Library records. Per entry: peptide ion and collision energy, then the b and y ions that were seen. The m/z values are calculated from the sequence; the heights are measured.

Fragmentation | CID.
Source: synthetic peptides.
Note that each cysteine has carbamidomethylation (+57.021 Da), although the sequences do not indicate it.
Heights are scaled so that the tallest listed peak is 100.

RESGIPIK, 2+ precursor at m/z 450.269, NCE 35
147.11/17 "y1", 260.20/3 "y2", 264.18/1 "y5^2", 272.15/3 "b5^2", 286.15/2 "b2",
307.70/1 "y6^2", 320.67/16 "b6^2", 357.25/40 "y3", 372.22/3 "y7^2", 373.18/3 "b3",
377.22/3 "b7^2", 430.20/11 "b4", 470.33/3 "y4", 527.36/5 "y5", 543.29/100 "b5",
614.39/3 "y6", 640.34/3 "b6", 743.43/4 "y7", 753.43/67 "b7"

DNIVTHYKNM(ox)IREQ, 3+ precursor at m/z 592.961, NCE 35
216.61/1 "y3^2", 230.08/25 "b2", 273.16/1 "y4^2", 276.12/1 "y2", 340.67/1 "b6^2",
343.16/16 "b3", 346.67/1 "y5^2", 403.69/3 "y6^2", 422.20/1 "b7^2", 432.22/6 "y3",
442.23/4 "b4", 467.74/5 "y7^2", 486.25/1 "b8^2", 543.27/8 "b9^2", 543.28/8 "b5",
545.30/12 "y4", 549.27/25 "y8^2", 616.79/2 "b10^2", 617.80/20 "y9^2", 668.33/57 "y10^2",
680.34/3 "b6", 692.34/5 "y5", 717.86/100 "y11^2", 751.38/1 "b12^2", 774.40/57 "y12^2",
806.38/11 "y6", 815.90/7 "b13^2", 831.43/1 "y13^2", 843.40/3 "b7", 934.48/3 "y7",
971.49/3 "b8", 1085.54/1 "b9", 1097.54/3 "y8", 1232.57/1 "b10", 1234.60/1 "y9",
1335.65/1 "y10", 1345.66/1 "b11", 1434.72/1 "y11"

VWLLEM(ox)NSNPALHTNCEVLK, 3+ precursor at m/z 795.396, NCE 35
260.20/1 "y2", 286.15/13 "b2", 359.27/1 "y3", 399.24/10 "b3", 432.22/1 "y7^2",
488.31/1 "y4", 500.75/3 "y8^2", 512.32/5 "b4", 557.29/2 "y9^2", 592.81/1 "y10^2",
641.33/18 "y11^2", 641.37/18 "b5", 648.34/4 "y5", 698.36/7 "y12^2", 741.87/12 "y13^2",
761.38/2 "b13^2", 762.38/19 "y6", 798.89/1 "y14^2", 811.90/1 "b14^2", 863.43/6 "y7",
868.92/1 "b15^2", 872.41/30 "y15^2", 902.44/2 "b7", 936.93/65 "y16^2", 989.48/3 "b8",
993.47/72 "y17^2", 1000.49/6 "y8", 1013.46/1 "b17^2", 1050.02/100 "y18^2", 1063.00/4 "b18^2",
1103.52/4 "b9", 1113.57/1 "y9", 1119.54/2 "b19^2", 1143.06/1 "y19^2", 1184.61/1 "y10",
1200.57/1 "b10", 1271.61/1 "b11", 1281.66/1 "y11", 1384.69/1 "b12", 1395.70/1 "y12"

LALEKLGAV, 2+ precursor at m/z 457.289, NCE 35
185.13/32 "b2", 189.12/1 "y2", 244.17/1 "y5^2", 246.14/1 "y3", 278.18/1 "b5^2",
298.21/7 "b3", 359.23/2 "y4", 365.23/49 "y7^2", 398.75/2 "b8^2", 400.75/4 "y8^2",
427.26/6 "b4", 487.32/10 "y5", 555.35/2 "b5", 616.37/30 "y6", 668.43/3 "b6",
725.46/2 "b7", 729.45/100 "y7", 796.49/9 "b8", 800.49/9 "y8"

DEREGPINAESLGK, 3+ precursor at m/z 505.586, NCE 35
147.11/1 "y1", 159.11/1 "y3^2", 201.09/1 "b3^2", 204.13/6 "y2", 245.08/6 "b2",
267.15/1 "y5^2", 294.12/2 "b5^2", 302.67/3 "y6^2", 317.22/4 "y3", 342.65/22 "b6^2",
359.69/27 "y7^2", 399.19/43 "b7^2", 401.18/9 "b3", 404.25/20 "y4", 416.23/1 "y8^2",
456.21/35 "b8^2", 464.76/11 "y9^2", 491.73/41 "b9^2", 530.22/4 "b4", 533.29/46 "y5",
556.25/9 "b10^2", 557.79/2 "y11^2", 587.24/12 "b5", 599.77/2 "b11^2", 604.33/51 "y6",
635.84/19 "y12^2", 656.31/5 "b12^2", 684.29/3 "b6", 684.82/3 "b13^2", 700.36/6 "y13^2",
718.37/100 "y7", 797.38/32 "b7", 831.46/4 "y8", 911.42/2 "b8", 928.51/1 "y9",
982.46/1 "b9", 985.53/1 "y10", 1111.50/1 "b10", 1114.57/1 "y11", 1198.53/1 "b11"

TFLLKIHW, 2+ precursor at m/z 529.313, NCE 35
205.10/100 "y1", 249.12/53 "b2", 292.17/14 "y4^2", 302.20/5 "b5^2", 342.16/22 "y2",
358.74/9 "b6^2", 362.21/33 "b3", 405.26/64 "y6^2", 427.27/43 "b7^2", 455.24/35 "y3",
475.29/21 "b4", 478.79/24 "y7^2", 583.34/44 "y4", 603.39/14 "b5", 696.42/97 "y5",
716.47/29 "b6", 809.50/91 "y6", 853.53/76 "b7", 956.57/1 "y7"

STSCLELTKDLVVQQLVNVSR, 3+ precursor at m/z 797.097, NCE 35
262.15/20 "y2", 276.12/1 "b3", 287.67/1 "y5^2", 344.21/1 "y6^2", 361.22/15 "y3",
408.24/2 "y7^2", 436.15/1 "b4", 472.27/8 "y8^2", 475.26/88 "y4", 510.76/1 "b9^2",
521.80/16 "y9^2", 549.23/3 "b5", 568.27/8 "b10^2", 571.34/4 "y10^2", 574.33/100 "y5",
624.81/16 "b11^2", 627.88/2 "y11^2", 674.34/44 "b12^2", 678.28/5 "b6", 685.39/2 "y12^2",
687.41/48 "y6", 723.88/36 "b13^2", 749.44/8 "y13^2", 787.91/17 "b14^2", 791.36/1 "b7",
799.96/1 "y14^2", 815.47/44 "y7", 851.94/56 "b15^2", 856.51/8 "y15^2", 892.41/7 "b8",
921.03/5 "y16^2", 943.53/48 "y8", 977.57/5 "y17^2", 1015.04/35 "b18^2", 1020.50/4 "b9",
1042.60/27 "y9", 1057.59/7 "y18^2", 1101.10/6 "y19^2", 1135.53/5 "b10", 1141.67/4 "y10",
1248.61/13 "b11", 1254.75/1 "y11", 1347.68/26 "b12", 1369.78/1 "y12", 1446.75/19 "b13",
1574.81/3 "b14", 1702.87/1 "b15"